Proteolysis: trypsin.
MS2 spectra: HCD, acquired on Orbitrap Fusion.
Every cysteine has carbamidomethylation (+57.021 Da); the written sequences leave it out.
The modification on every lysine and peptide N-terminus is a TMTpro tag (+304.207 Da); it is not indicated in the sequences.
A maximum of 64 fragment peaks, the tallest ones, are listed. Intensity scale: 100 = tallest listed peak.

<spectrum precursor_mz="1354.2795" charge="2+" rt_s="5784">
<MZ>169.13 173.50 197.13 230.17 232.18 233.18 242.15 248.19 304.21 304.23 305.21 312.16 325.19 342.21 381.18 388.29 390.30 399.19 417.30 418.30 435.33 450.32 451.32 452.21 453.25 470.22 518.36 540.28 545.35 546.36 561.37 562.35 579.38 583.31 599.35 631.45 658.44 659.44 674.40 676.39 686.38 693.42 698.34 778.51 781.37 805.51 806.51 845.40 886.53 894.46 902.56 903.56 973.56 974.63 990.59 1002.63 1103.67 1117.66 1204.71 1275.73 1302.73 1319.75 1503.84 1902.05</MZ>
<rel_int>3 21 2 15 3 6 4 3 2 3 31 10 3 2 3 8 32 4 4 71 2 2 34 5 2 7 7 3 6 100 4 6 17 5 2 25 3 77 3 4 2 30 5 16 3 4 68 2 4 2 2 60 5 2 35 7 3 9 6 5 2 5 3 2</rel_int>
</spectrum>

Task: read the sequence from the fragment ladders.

In neutral form, the 2+ precursor at m/z 1354.2795 has a mass of 2706.544 Da.

Stepping through the y ions from the C-terminus, beginning from water plus a proton (19.018):
y1 451.32: +432.30 = K(+304.21)
y2 579.38: +128.06 = Q
y3 693.42: +114.04 = N
y(n) 990.59: +297.17 = an unread stretch
y(n) 1103.67: +113.08 = L/I
y(n) 1204.71: +101.04 = T
y(n) 1319.75: +115.04 = D
From the last y ion to the whole peptide (MH+): 1387.80 = an unread stretch

The b ions, taken from the N-terminus, build up from a proton (1.007):
b1 418.30: +417.29 = L/I with the terminal +304.21
b2 546.36: +128.06 = Q
b3 659.44: +113.08 = L/I
b4 806.51: +147.07 = F
b5 903.56: +97.05 = P
b6 1002.63: +99.07 = V
b7 1117.66: +115.03 = D
b9 1275.73: +158.07 = a gap that fits A + S, or G + T (order open)
b11 1503.84: +228.11 = a gap that fits D + L/I, or E + V, or M + P (order open)
b(n) 1902.05: +398.21 = an unread stretch

Across the two ladders, b 1275.73 to the complement of y 1319.75: 113.08 = L/I
Across the two ladders, b 1902.05 to the complement of y 990.59: 184.08 = a gap that fits P + S (order open)
Across the two ladders, b 1902.05 to the complement of y 693.42: 113.09 = L/I

So far the sequence reads LQLFPVD<158.07>LDTL<184.08>LNQK, with masses in place of the unread parts. Any L could be I.

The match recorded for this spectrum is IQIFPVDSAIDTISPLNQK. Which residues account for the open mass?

Gap 158.07 -> SA (158.069)
Gap 184.08 -> SP (184.085)
Calculated mass 2706.545 Da; observed 2706.544 Da.

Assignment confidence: high
Annotation: 451.32 is y1, 579.38 is y2, 693.42 is y3, 990.59 is y6, 1103.67 is y7, 1204.71 is y8, 1319.75 is y9, 418.30 is b1, 546.36 is b2, 659.44 is b3, 806.51 is b4, 903.56 is b5, 1002.63 is b6, 1117.66 is b7, 1275.73 is b9, 1503.84 is b11, 1902.05 is b15, 561.37 is y2-H2O, 562.35 is y2-NH3, 676.39 is y3-NH3, 973.56 is y6-NH3, 1302.73 is y9-NH3, 886.53 is b5-NH3, 390.30 is a1, 518.36 is a2, 631.45 is a3, 778.51 is a4, 974.63 is a6, 169.13 is int(PV-CO), 197.13 is int(PV), 242.15 is int(QI), 312.16 is int(PVD), 325.19 is int(PLN), 399.19 is int(PVDS), 453.25 is int(PLNQ), 470.22 is int(PVDSA), 583.31 is int(PVDSAI), 305.21 is intact tag